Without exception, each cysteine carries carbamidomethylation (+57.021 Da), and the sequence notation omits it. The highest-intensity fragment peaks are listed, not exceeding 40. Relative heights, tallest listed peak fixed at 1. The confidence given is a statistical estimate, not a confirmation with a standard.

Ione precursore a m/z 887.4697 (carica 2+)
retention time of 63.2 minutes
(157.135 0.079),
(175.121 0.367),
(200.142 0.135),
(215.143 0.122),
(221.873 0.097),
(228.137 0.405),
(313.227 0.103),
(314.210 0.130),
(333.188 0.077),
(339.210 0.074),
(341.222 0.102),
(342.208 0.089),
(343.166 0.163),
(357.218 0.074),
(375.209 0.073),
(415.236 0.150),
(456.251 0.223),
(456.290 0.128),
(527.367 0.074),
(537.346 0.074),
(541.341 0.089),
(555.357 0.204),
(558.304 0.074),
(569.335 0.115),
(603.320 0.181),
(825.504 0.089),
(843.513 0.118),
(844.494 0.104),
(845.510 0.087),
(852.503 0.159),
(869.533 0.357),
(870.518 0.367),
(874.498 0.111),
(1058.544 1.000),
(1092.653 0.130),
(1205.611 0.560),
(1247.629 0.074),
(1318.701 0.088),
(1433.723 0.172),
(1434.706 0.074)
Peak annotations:
175.12,y1
1058.54,y9
1205.61,y10
1318.70,y11
1433.72,y12
228.14,b3
341.22,b4
456.25,b5
569.34,b6
200.14,a3
313.23,a4
541.34,a6
342.21,int IID
Possible peptides: {"GGIIDIFPMTETNPLR": "90%"}
Modifications: none; Elemental formula: C79H128N20O24S; Theoretical neutral mass: 1772.9131 Da; Precursor mass error: +6.6 ppm; Matched intensity: 50%; Species: Brochothrix thermosphacta

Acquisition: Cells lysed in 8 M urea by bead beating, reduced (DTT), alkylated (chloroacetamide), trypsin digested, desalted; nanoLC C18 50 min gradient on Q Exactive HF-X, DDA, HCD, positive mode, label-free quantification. Experimental condition: material: bacterial cells; medium: meat simulation medium; time: exponential growth phase. Proteins were cut into peptides with trypsin. Instrument: Q Exactive HF-X; fragmentation: HCD.